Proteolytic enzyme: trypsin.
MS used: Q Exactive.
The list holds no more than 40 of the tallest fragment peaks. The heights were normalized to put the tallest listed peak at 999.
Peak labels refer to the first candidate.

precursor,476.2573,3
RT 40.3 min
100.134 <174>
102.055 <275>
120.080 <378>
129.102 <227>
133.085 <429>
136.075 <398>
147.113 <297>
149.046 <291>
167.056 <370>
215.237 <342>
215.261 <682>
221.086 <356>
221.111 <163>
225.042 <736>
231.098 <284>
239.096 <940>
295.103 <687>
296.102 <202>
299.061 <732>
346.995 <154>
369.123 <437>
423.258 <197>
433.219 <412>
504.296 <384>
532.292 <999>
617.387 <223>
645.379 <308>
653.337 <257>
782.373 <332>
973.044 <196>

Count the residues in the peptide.
Its length is 11 residues.

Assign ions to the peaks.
[(147.113, "y1"), (423.258, "y3"), (433.219, "b3"), (532.292, "b4"), (645.379, "b5"), (129.102, "y1-H2O"), (504.296, "a4"), (102.055, "immonium E"), (120.080, "immonium F"), (136.075, "immonium Y")]

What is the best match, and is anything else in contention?
FREVLETEYLK
Confidence: very high, 99%

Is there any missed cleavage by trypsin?
1 in total, after R2.

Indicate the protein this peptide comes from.
Sulfite reductase [ferredoxin] (sir, P9WJ03), residues 303 to 313.